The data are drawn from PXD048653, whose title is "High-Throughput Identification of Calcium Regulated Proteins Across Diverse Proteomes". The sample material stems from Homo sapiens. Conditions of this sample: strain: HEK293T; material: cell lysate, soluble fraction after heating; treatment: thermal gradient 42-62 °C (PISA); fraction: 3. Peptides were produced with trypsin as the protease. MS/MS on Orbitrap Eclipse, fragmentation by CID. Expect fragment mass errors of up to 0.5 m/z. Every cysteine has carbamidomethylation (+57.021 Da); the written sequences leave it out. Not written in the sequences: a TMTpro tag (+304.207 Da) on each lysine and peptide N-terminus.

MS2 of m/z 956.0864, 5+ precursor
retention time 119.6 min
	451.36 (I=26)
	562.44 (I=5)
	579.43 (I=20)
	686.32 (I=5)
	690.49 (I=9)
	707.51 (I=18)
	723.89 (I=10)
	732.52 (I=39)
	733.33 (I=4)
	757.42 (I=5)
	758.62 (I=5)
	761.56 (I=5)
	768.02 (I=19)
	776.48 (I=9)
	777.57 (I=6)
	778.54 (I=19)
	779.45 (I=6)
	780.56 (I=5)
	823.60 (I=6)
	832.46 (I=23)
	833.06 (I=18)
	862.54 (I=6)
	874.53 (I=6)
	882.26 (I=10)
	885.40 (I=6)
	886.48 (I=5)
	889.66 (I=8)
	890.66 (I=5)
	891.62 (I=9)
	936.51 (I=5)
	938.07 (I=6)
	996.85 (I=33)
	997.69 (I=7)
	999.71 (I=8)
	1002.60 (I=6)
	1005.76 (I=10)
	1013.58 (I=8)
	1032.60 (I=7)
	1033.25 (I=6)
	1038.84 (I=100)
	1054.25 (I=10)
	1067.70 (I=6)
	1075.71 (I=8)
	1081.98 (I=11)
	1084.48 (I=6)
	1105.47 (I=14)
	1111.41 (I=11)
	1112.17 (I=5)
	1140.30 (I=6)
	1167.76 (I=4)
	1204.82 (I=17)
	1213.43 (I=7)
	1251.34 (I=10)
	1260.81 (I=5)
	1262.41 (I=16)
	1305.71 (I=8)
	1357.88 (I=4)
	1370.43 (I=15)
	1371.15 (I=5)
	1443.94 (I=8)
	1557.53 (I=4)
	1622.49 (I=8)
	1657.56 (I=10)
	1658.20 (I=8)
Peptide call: VDTGVILEEGELKDDGEDSEM[Oxidation]QVEAPSDSSVIAQQK
Probability correct: 0.99
Chemical formula: C183[13C]21H334N44[15N]6O77S | Monoisotopic mass: 4775.4004 Da | Intensity explained: 53% | Backbone bonds with an ion: 21 of 35 | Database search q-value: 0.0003 | Protein match: Cleavage and polyadenylation specificity factor subunit 2 (CPSF2, Q9P2I0) | Location: 642-677 | Taxon: Homo sapiens | Measured neutral mass: 4775.396 Da
Fragment assignments: 451.36 -> y1; 562.44 -> y2-NH3; 579.43 -> y2; 690.49 -> y3-NH3; 707.51 -> y3; 732.52 -> y11++; 761.56 -> y4-NH3; 768.02 -> y12++; 776.48 -> b5; 777.57 -> b5 iso1; 778.54 -> y4; 779.45 -> y4 iso1; 832.46 -> y13++; 874.53 -> y5-NH3; 882.26 -> y14++; 889.66 -> b6; 890.66 -> b6 iso1; 891.62 -> y5; 996.85 -> b13++; 1002.60 -> b7; 1054.25 -> b14++; 1140.30 -> b16++; 1204.82 -> b17++; 1260.81 -> b9; 1262.41 -> b18++; 1305.71 -> b19++; 1370.43 -> b20++; 1443.94 -> b21++; 1557.53 -> b23++; 1657.56 -> b25++